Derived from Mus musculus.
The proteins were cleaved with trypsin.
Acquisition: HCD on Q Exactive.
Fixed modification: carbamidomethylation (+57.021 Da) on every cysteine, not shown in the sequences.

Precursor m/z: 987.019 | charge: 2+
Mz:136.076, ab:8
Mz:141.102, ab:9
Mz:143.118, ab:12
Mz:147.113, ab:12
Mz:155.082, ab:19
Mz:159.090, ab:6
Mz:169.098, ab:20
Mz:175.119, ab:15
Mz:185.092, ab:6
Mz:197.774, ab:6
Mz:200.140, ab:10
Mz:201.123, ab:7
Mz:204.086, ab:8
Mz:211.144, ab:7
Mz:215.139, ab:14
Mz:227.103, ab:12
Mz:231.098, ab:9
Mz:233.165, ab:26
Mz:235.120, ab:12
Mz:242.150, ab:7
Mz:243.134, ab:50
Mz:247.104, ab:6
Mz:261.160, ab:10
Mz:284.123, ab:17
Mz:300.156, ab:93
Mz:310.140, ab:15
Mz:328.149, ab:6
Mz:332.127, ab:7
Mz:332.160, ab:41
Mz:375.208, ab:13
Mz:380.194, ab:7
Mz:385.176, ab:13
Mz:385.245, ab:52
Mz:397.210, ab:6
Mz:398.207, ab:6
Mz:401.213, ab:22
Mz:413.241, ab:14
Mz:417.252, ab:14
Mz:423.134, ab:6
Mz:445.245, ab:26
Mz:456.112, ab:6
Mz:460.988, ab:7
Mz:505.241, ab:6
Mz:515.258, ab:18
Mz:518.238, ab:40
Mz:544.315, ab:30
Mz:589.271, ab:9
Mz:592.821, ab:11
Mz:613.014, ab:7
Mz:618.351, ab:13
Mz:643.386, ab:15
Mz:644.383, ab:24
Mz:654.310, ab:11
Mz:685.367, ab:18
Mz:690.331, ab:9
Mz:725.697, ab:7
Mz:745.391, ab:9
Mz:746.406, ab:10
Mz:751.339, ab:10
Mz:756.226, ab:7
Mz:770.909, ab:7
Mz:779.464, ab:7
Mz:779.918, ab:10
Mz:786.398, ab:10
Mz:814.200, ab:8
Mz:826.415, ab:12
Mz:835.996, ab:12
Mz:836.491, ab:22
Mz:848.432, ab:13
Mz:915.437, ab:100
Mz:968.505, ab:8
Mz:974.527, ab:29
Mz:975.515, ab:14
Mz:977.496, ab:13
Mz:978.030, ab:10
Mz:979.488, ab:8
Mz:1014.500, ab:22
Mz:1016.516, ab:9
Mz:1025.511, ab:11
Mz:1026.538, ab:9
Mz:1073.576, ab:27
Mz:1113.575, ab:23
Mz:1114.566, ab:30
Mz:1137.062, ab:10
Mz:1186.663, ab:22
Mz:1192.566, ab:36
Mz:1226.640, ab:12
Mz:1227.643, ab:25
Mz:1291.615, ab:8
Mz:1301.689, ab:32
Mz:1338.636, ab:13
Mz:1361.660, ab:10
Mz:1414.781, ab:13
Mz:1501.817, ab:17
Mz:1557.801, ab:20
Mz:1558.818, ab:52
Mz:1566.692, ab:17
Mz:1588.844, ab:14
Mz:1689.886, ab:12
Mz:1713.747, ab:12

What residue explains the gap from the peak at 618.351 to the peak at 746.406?
The gap comes to 128.055. The residue that fits is glutamine (Q), residue mass 128.059.

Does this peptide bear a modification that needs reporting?
No, none to report.

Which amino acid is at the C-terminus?
Lysine (K).

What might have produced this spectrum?
#1 GPETSSLDLVDIQTQLEK | high, 99%

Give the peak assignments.
1301.689 y11; 974.527 y8; 1073.576 y9; 1186.663 y10; 155.082 b2; 1501.817 y13; 284.123 b3; 1588.844 y14; 385.176 b4; 1338.636 b13-17; 618.351 y5; 1414.781 y12; 147.113 y1; 1689.886 y15; 654.310 b7-18; 786.398 y14-17^2; 746.406 y6
Apparently also in the isolation window: LEGIPAYIVVPQTAPNCK, 2+, precursor 985.53. Ions: 243.134 b2; 300.156 b3; 413.241 b4; 518.238 y4; 915.437 y8; 1014.500 y9; 1113.575 y10